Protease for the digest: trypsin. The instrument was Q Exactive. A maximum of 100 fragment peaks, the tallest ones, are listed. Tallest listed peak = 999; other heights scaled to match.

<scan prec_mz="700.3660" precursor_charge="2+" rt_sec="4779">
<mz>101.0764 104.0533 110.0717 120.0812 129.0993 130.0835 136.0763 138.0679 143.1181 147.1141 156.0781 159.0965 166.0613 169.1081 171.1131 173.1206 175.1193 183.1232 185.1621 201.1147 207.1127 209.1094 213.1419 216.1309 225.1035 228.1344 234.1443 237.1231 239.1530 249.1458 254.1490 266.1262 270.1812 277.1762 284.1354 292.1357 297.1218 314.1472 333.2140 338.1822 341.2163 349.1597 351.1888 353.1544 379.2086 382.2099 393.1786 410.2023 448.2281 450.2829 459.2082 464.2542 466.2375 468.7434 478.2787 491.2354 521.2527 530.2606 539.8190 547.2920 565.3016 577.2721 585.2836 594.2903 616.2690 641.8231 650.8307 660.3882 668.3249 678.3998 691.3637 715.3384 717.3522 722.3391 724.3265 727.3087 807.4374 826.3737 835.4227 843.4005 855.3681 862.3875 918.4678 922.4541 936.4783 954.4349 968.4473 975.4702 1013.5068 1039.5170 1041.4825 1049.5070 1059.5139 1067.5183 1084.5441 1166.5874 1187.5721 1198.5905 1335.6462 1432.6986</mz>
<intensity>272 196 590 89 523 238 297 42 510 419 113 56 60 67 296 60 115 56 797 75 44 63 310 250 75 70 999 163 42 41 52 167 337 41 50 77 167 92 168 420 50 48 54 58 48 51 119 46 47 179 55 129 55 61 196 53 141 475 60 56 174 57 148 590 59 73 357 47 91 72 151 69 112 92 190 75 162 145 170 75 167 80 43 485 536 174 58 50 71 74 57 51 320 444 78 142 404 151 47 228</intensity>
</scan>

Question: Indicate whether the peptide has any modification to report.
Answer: None.

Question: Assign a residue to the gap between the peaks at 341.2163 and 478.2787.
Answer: Peak-to-peak difference 137.0624; matches histidine (H), residue mass 137.0589.

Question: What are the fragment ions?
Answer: 104.0533 (immonium M), 110.0717 (immonium H), 143.1181 (int. IG-CO), 147.1141 (y1), 171.1131 (int. IG), 185.1621 (a2), 234.1443 (y2), 266.1262 (int. GAH), 270.1812 (b3), 333.2140 (y3), 338.1822 (int. HSL), 341.2163 (b4), 353.1544 (int. GAHS), 379.2086 (int. IGAH), 450.2829 (a5), 459.2082 (int. SLEE), 464.2542 (y4), 468.7434 (b9++), 478.2787 (b5), 521.2527 (y9-H2O++), 530.2606 (y9++), 585.2836 (y11-H2O++), 594.2903 (y11++), 641.8231 (y12-H2O++), 650.8307 (y12++), 660.3882 (b7-H2O), 678.3998 (b7), 691.3637 (parent-H2O++), 722.3391 (y6), 807.4374 (b8), 835.4227 (y7), 918.4678 (b9-H2O), 922.4541 (y8), 936.4783 (b9), 1039.5170 (a10), 1049.5070 (b10-H2O), 1059.5139 (y9), 1067.5183 (b10), 1166.5874 (b11), 1187.5721 (y11)

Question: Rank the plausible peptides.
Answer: VIGAHSLEEMVSK (secure, 99%)

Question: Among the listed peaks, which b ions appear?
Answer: b3, b4, b5, b7, b8, b9, b10 and b11.